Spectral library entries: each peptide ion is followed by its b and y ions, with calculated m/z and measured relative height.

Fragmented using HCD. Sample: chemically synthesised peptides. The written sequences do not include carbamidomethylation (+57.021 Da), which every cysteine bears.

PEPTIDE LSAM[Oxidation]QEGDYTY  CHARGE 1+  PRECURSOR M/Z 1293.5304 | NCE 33
[
182.081 ... 7 y1
201.123 ... 15 b2
272.160 ... 60 b3
283.129 ... 31 y2
419.196 ... 100 b4
446.192 ... 4 y3
547.254 ... 43 b5
618.241 ... 3 y5
676.297 ... 44 b6
733.319 ... 13 b7
747.283 ... 13 y6
848.345 ... 44 b8
875.342 ... 8 y7
1011.409 ... 8 b9
]

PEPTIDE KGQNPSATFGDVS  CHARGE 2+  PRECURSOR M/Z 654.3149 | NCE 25
[
106.050 ... 2 y1
186.124 ... 1 b2
205.118 ... 22 y2
314.182 ... 4 b3
377.167 ... 4 y4
392.701 ... 4 b8(2+)
428.225 ... 16 b4
466.235 ... 6 b9(2+)
494.746 ... 8 b10(2+)
524.235 ... 6 y5
525.278 ... 1 b5
552.259 ... 89 b11(2+)
601.794 ... 40 b12(2+)
612.310 ... 7 b6
625.283 ... 4 y6
683.347 ... 24 b7
696.320 ... 1 y7
784.395 ... 32 b8
880.405 ... 6 y9
931.463 ... 16 b9
988.485 ... 9 b10
994.448 ... 1 y10
1103.512 ... 100 b11
1202.580 ... 2 b12
]

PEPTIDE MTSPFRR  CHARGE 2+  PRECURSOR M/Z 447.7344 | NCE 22
[
175.119 ... 100 y1
233.095 ... 63 b2
288.174 ... 46 y4(2+)
331.690 ... 70 y5(2+)
382.214 ... 52 y6(2+)
575.341 ... 21 y4
662.373 ... 43 y5
720.350 ... 81 b6
]

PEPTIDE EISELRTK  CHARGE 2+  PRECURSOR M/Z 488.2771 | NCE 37
[
147.113 ... 7 y1
243.134 ... 6 b2
248.160 ... 5 y2
259.176 ... 1 y4(2+)
323.698 ... 1 y5(2+)
330.166 ... 2 b3
367.214 ... 11 y6(2+)
404.262 ... 12 y3
423.756 ... 2 y7(2+)
517.346 ... 45 y4
646.388 ... 17 y5
728.394 ... 1 b6
733.420 ... 100 y6
829.441 ... 2 b7
846.504 ... 3 y7
]

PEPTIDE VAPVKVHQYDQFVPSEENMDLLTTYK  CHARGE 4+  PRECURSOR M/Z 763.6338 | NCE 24
[
147.113 ... 10 y1
171.113 ... 10 b2
268.166 ... 3 b3
310.176 ... 6 y2
411.224 ... 9 y3
492.757 ... 5 y8(2+)
512.271 ... 26 y4
614.300 ... 6 y10(2+)
625.356 ... 31 y5
633.336 ... 13 b11(2+)
706.870 ... 60 b12(2+)
733.690 ... 5 b19(3+)
738.440 ... 22 y6
756.404 ... 100 b13(2+)
770.864 ... 38 y13(2+)
848.446 ... 7 b15(2+)
853.467 ... 55 y7
912.968 ... 17 b16(2+)
977.489 ... 17 b17(2+)
984.507 ... 21 y8
1034.510 ... 25 b18(2+)
1098.550 ... 22 y9
1157.544 ... 9 b20(2+)
1227.593 ... 6 y10
1511.801 ... 10 b13
1540.720 ... 7 y13
]

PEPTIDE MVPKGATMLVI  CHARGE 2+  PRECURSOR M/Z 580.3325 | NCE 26
[
132.102 ... 17 y1
231.116 ... 29 b2
231.170 ... 31 y2
408.709 ... 8 b8(2+)
465.251 ... 19 b9(2+)
514.785 ... 4 b10(2+)
685.370 ... 7 b7
816.411 ... 42 b8
929.495 ... 100 b9
1028.563 ... 14 b10
]

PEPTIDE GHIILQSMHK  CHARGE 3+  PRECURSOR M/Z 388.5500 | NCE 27
[
147.113 ... 100 y1
195.088 ... 52 b2
284.172 ... 35 y2
308.172 ... 65 b3
415.212 ... 9 y3
421.256 ... 71 b4
502.244 ... 48 y4
534.340 ... 14 b5
630.303 ... 10 y5
743.387 ... 10 y6
]

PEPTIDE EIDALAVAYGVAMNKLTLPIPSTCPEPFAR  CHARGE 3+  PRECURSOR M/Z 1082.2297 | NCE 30
[
175.119 ... 5 y1
243.134 ... 3 b2
246.156 ... 1 y2
358.161 ... 9 b3
358.690 ... 1 y6(2+)
429.198 ... 25 b4
438.705 ... 2 y7(2+)
490.277 ... 15 y4
542.282 ... 13 b5
581.271 ... 77 y10(2+)
613.319 ... 22 b6
637.814 ... 2 y11(2+)
686.340 ... 10 y12(2+)
712.388 ... 17 b7
716.373 ... 20 y6
742.882 ... 8 y13(2+)
773.900 ... 3 b15(2+)
783.425 ... 14 b8
830.442 ... 2 b16(2+)
876.403 ... 8 y7
880.966 ... 5 b17(2+)
913.995 ... 4 y16(2+)
946.488 ... 6 b9
971.017 ... 3 y17(2+)
977.451 ... 5 y8
1003.509 ... 4 b10
1036.537 ... 4 y18(2+)
1064.483 ... 7 y9
1072.056 ... 5 y19(2+)
1102.578 ... 5 b11
1121.590 ... 4 y20(2+)
1150.100 ... 14 y21(2+)
1161.536 ... 100 y10
1173.615 ... 6 b12
1231.632 ... 14 y22(2+)
1267.151 ... 21 y23(2+)
1274.620 ... 5 y11
1304.656 ... 2 b13
1316.685 ... 11 y24(2+)
1352.203 ... 12 y25(2+)
1371.673 ... 83 y12
1408.745 ... 2 y26(2+)
1444.264 ... 3 y27(2+)
1484.757 ... 10 y13
1585.804 ... 8 y14
1698.888 ... 4 y15
1760.925 ... 3 b17
1874.009 ... 5 b18
]

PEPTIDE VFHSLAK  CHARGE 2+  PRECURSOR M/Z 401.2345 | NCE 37
[
147.113 ... 83 y1
218.150 ... 80 y2
236.121 ... 1 b4(2+)
247.144 ... 4 b2
278.166 ... 62 y5(2+)
331.234 ... 37 y3
351.700 ... 12 y6(2+)
384.203 ... 31 b3
418.266 ... 100 y4
471.235 ... 14 b4
555.325 ... 49 y5
584.319 ... 2 b5
655.356 ... 1 b6
702.393 ... 12 y6
]

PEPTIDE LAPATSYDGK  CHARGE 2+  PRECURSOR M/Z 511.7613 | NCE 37
[
147.113 ... 10 y1
185.128 ... 20 b2
204.134 ... 81 y2
282.181 ... 1 b3
319.161 ... 35 y3
419.701 ... 42 y8(2+)
455.219 ... 1 y9(2+)
482.225 ... 28 y4
569.257 ... 38 y5
670.304 ... 100 y6
741.341 ... 91 y7
838.394 ... 34 y8
909.431 ... 3 y9
]

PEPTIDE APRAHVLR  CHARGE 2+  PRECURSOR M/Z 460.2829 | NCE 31
[
175.119 ... 100 y1
288.203 ... 8 y2
316.685 ... 12 b6(2+)
325.198 ... 10 b3
373.227 ... 9 b7(2+)
376.238 ... 6 y6(2+)
424.764 ... 9 y7(2+)
524.330 ... 5 y4
533.294 ... 13 b5
595.367 ... 17 y5
632.363 ... 16 b6
745.447 ... 38 b7
]

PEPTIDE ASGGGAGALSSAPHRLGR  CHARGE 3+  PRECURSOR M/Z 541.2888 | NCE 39
[
159.076 ... 16 b2
175.119 ... 13 y1
216.098 ... 2 b3
232.140 ... 4 y2
273.119 ... 2 b4
330.141 ... 4 b5
345.224 ... 8 y3
368.222 ... 10 y6(2+)
401.178 ... 1 b6
403.741 ... 5 y7(2+)
447.257 ... 9 y8(2+)
458.199 ... 1 b7
490.773 ... 37 y9(2+)
501.326 ... 1 y4
547.315 ... 44 y10(2+)
582.833 ... 21 y11(2+)
611.344 ... 100 y12(2+)
646.863 ... 24 y13(2+)
675.373 ... 31 y14(2+)
703.884 ... 36 y15(2+)
724.374 ... 3 b17(2+)
732.395 ... 77 y16(2+)
735.437 ... 7 y6
775.911 ... 20 y17(2+)
893.506 ... 2 y8
980.538 ... 5 y9
1093.623 ... 1 y10
]